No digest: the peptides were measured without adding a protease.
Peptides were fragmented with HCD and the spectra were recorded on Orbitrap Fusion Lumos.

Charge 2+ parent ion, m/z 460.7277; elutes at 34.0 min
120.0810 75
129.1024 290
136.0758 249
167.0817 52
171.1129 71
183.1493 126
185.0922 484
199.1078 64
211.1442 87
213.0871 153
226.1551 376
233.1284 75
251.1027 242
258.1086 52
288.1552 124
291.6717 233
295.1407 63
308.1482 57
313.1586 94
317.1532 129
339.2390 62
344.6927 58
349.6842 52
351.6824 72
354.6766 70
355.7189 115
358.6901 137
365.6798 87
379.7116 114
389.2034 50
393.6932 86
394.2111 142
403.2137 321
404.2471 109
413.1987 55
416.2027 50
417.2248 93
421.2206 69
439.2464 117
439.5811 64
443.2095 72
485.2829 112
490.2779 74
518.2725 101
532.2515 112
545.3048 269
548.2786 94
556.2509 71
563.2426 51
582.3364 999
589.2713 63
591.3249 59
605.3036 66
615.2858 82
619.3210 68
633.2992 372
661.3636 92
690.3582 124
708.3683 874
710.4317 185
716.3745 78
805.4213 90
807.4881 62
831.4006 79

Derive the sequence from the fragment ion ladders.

The 2+ precursor ion, m/z 460.7277, has neutral mass 919.441 Da.

y ions, from the C-terminus, starting at water plus a proton (19.018):
y? 288.1552: +269.1374 = an unread stretch
y? 389.2034: +101.0482 = T
y? 545.3048: +156.1014 = R
y? 708.3683: +163.0635 = Y
y? 805.4213: +97.0530 = P
Beyond the last y ion, up to the whole peptide (MH+): 115.03 = D

For the b series, read from the N-terminus and start from a proton (1.007):
b2 213.0871: +212.0798 = a mass that would fit D + P
b4 532.2515: +319.1644 = a mass that would fit R + Y
b5 633.2992: +101.0477 = T
b7 831.4006: +198.1014 = a mass that would fit P + T
From the end of the b ladder to the whole peptide (MH+, less water): 71.04 = A

What the steps support is DPYRT[gap 198.1014]A; they leave the rest open.

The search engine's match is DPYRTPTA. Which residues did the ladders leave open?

The gap of 198.1014 is PT, calculated 198.100.
Total: 919.440 Da calculated, 919.441 Da from the precursor.

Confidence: high, 99%
Peak labels: 288.16 y3; 389.20 y4; 545.30 y5; 708.37 y6; 805.42 y7; 403.21 y7++; 213.09 b2; 532.25 b4; 633.30 b5; 317.15 b5++; 365.68 b6++; 831.40 b7; 416.20 b7++; 690.36 y6-H2O; 394.21 y7-H2O++; 615.29 b5-H2O; 308.15 b5-H2O++; 185.09 a2; 605.30 a5; 171.11 internal TP-CO; 199.11 internal TP; 417.22 internal PYR; 421.22 internal YRT; 518.27 internal PYRT; 716.37 internal PYRTPT; 136.08 imm. Y